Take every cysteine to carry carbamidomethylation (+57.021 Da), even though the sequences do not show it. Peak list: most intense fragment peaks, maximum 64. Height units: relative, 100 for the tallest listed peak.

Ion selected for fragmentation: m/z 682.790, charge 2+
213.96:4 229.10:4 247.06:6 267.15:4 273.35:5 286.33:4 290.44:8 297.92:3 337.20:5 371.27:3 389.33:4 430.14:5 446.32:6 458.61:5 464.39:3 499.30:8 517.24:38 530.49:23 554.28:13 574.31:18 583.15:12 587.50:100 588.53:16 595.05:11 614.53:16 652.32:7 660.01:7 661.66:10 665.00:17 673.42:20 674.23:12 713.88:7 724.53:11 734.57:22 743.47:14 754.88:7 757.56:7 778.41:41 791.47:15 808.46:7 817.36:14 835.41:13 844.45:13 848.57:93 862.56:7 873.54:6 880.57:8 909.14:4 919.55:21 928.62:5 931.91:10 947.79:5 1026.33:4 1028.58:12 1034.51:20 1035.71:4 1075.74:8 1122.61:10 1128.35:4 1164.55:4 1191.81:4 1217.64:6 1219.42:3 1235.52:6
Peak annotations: y2 (290.44) | y4 (530.49) | y5 (587.50) | y6 (734.57) | y7 (791.47) | y8 (848.57) | y9 (919.55) | y10 (1034.51) | b4 (446.32) | b5 (517.24) | b6 (574.31) | b8 (778.41) | b9 (835.41) | b5-18 (499.30) | b9-18 (817.36) | y5 iso1 (588.53)
Shortlist:
1) DSQDAGGFGPE[+14.0157]DR [80%]
2) DSQDAGGFGPED[+14.0157]R [10%]
The fragments leave the site open.
Source protein: Plectin (PLEC, Q15149); Residues: 1076-1088; Measured neutral mass: 1363.565 Da

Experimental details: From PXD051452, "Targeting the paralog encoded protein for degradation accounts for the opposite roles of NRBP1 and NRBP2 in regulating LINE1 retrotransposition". Material from Homo sapiens was analysed. Recorded for this sample: strain: MCF-7; material: cells; extract: immunoprecipitate, in-gel trypsin digest. For digestion, trypsin was used. Fragment tolerance: 0.5 m/z.